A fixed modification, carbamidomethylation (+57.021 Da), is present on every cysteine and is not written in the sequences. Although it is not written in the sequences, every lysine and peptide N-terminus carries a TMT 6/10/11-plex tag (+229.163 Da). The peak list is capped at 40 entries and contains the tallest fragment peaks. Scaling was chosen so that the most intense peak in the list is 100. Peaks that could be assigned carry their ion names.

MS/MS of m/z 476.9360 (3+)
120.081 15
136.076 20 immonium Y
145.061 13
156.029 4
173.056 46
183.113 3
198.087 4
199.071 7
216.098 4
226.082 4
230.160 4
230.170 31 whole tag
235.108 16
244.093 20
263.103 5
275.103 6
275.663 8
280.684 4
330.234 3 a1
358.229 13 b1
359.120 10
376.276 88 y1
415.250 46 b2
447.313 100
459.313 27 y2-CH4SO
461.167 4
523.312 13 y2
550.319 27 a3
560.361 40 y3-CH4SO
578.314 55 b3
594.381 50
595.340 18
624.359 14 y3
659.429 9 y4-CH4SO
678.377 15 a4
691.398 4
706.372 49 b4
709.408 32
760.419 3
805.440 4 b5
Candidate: QGYQVTM[+15.9949]K (prob. 99%)
Theoretical neutral mass: 1427.7848 Da
Share of listed intensity explained: 54%
Bond coverage: 7 of 7
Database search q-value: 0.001
Termini: one end was not made by the enzyme
Order not shown by the fragments: none

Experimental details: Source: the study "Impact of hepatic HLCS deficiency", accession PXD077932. The analysed material came from Mus musculus. Recorded for this sample: run type: fraction series; material: liver; genotype: Hlcs floxed; time: 24 h fasted; tmt mix: eGFP-injected control and iCre-injected Hlcs liver knockout; fraction: 2. The enzyme used for digestion was trypsin. Spectra from Orbitrap Fusion Lumos, fragmentation method HCD.